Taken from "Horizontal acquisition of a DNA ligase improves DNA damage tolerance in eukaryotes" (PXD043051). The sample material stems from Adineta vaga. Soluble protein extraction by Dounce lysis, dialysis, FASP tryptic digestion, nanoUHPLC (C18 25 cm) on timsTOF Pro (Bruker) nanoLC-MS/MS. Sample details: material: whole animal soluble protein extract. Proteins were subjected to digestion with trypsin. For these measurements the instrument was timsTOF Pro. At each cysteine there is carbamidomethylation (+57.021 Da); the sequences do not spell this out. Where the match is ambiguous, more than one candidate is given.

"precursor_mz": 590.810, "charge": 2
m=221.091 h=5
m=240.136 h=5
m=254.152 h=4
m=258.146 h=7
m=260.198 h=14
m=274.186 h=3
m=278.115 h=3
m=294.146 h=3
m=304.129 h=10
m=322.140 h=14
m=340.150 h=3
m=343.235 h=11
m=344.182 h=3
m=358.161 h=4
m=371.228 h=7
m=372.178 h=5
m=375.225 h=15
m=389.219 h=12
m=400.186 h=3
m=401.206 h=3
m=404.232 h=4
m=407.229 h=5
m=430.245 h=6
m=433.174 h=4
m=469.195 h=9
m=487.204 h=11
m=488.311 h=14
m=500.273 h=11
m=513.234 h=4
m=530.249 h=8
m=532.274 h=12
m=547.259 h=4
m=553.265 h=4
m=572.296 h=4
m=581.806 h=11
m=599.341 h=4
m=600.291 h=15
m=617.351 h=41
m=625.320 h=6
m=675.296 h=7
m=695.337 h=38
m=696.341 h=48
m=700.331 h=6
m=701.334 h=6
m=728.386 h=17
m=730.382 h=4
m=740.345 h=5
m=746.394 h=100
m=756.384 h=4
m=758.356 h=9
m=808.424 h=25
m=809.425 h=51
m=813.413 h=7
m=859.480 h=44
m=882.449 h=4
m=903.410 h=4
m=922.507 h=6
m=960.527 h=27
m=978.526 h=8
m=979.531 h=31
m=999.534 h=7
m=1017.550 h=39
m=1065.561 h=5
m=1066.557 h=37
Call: YGTIEEIDLK
P(correct): 99%
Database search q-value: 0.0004
Peak labels: 221.091 b2+, 260.198 y2+, 294.146 a3+, 304.129 b3-H2O+, 322.140 b3+, 340.150 int(EID-H2O), 344.182 int(TIE), 358.161 int(EID), 372.178 int(IEE), 375.225 y3+, 401.206 int(GTIE), 430.245 y7++, 487.204 int(EEID), 488.311 y4+, 500.273 y9-H2O++, 581.806 parent-H2O++, 599.341 y5-H2O+, 617.351 y5+, 675.296 b6-H2O+, 728.386 y6-H2O+, 746.394 y6+, 859.480 y7+, 903.410 b8-H2O+, 960.527 y8+, 999.534 y9-H2O+, 1017.550 y9+